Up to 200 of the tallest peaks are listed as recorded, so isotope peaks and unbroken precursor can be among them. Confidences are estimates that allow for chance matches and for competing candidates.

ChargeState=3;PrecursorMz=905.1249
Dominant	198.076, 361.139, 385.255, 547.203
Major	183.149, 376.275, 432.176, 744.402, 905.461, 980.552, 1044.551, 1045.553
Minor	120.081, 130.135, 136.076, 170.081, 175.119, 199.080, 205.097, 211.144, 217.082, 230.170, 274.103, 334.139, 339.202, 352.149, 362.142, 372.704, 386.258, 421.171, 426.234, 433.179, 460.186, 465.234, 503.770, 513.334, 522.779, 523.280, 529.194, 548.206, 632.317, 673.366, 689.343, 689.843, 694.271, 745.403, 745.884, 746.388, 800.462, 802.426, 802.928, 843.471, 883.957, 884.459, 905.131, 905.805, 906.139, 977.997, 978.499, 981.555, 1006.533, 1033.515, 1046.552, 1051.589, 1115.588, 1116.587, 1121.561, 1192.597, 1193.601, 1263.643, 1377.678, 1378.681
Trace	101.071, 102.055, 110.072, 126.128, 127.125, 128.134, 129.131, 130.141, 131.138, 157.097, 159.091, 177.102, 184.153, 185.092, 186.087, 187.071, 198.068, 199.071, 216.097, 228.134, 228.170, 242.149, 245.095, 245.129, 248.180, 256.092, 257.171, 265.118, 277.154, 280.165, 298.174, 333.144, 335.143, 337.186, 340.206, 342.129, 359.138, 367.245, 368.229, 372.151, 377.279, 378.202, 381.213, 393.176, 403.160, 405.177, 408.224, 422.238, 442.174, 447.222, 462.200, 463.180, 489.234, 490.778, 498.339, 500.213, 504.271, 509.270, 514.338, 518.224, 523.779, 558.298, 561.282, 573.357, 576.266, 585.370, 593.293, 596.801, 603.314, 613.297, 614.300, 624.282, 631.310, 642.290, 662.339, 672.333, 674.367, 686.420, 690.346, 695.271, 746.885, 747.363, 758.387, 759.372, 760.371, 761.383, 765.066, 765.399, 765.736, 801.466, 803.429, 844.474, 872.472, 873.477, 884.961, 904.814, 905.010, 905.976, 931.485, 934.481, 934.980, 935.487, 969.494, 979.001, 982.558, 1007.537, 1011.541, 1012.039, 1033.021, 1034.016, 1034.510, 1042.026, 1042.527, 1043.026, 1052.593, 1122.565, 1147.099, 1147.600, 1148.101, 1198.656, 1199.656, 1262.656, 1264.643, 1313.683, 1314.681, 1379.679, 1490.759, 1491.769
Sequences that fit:
1) FGESPIQSTYLINAADYVAC[Carbamidomethyl]HK[TMT6plex] (firm)
Modifications: carbamidomethylation on C20 and a TMT 6/10/11-plex tag on K22
Elemental formula: C119[13C]4H186N29[15N]O37S
Error: +4.0 ppm
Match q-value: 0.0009
Protein match: Pyruvate:ferredoxin oxidoreductase (nifJ, A0ABX6NC80)
Taxon: Oceanidesulfovibrio marinus
Order not fixed by the main ion series: F1-G2
Fragment ions: imm. Q = 101.071, imm. E = 102.055, imm. H = 110.072, imm. F = 120.081, tag reporter = 126.128, tag reporter = 127.125, tag reporter = 128.134, tag reporter = 129.131, tag reporter = 130.135, tag reporter = 130.141, tag reporter = 131.138, imm. Y = 136.076, a2+ = 177.102, b2+ = 205.097, whole tag = 230.170, int(GES-H2O) = 256.092, y2++ = 257.171, int(GES) = 274.103, int(SPI-H2O) = 280.165, int(SPI) = 298.174, b3+ = 334.139, b3+ M+1 = 335.143, y3++ = 337.186, int(PIQ) = 339.202, int(PIQ) M+1 = 340.206, int(STY) = 352.149, int(NAAD) = 372.151, y4++ = 372.704, y1+ = 376.275, y1+ M+1 = 377.279, int(TYL) = 378.202, a4+ = 393.176, b4-H2O+ = 403.160, b4+ = 421.171, y5++ = 422.238, int(SPIQ) = 426.234, int(STYL) = 465.234, b5-H2O+ = 500.213, y6++ = 503.770, y6++ M+1 = 504.271, y2+ = 513.334, y2+ M+1 = 514.338, b5+ = 518.224, y7++ = 561.282, y8++ = 596.801, a6+ = 603.314, b6-H2O+ = 613.297, b6+ = 631.310, y9++ = 632.317, y3+ = 673.366, y3+ M+1 = 674.367, y10++ = 689.343, y10++ M+1 = 689.843, int(PIQSTY) = 690.346, y4+ = 744.402, y4+ M+1 = 745.403, y11++ = 745.884, y11++ M+1 = 746.388, y11++ M+2 = 746.885, b7+ = 759.372, b7+ M+1 = 760.371, y12++ = 802.426, y12++ M+1 = 802.928, y12++ M+2 = 803.429, y5+ = 843.471, y5+ M+1 = 844.474, y13++ = 883.957, y13++ M+1 = 884.459, y13++ M+2 = 884.961, y14++ = 934.481, y14++ M+1 = 934.980, y14++ M+2 = 935.487, y15++ = 977.997, y15++ M+1 = 978.499, y15++ M+2 = 979.001, y6+ = 1006.533, y6+ M+1 = 1007.537, y16-H2O++ = 1033.021, y16-NH3++ = 1033.515, y16-NH3++ M+1 = 1034.016, y16-NH3++ M+2 = 1034.510, y16++ = 1042.026, y16++ M+1 = 1042.527, y16++ M+2 = 1043.026, y7+ = 1121.561, y7+ M+1 = 1122.565, y18++ = 1147.099, y18++ M+1 = 1147.600, y18++ M+2 = 1148.101, y8+ = 1192.597, y8+ M+1 = 1193.601, y9+ = 1263.643, y9+ M+1 = 1264.643, y10+ = 1377.678, y10+ M+1 = 1378.681, y10+ M+2 = 1379.679, y11+ = 1490.759, y11+ M+1 = 1491.769

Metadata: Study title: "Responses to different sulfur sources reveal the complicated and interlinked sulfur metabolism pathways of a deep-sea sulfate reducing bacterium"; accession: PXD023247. Sample organism: Oceanidesulfovibrio marinus. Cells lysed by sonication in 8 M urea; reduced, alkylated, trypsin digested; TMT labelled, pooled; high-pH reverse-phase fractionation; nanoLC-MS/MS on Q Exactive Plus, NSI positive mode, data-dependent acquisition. Sample details: run type: fraction series; strain: CS1; material: cells. Digestion protease: trypsin. Mass spectrometer Q Exactive Plus, fragmentation HCD.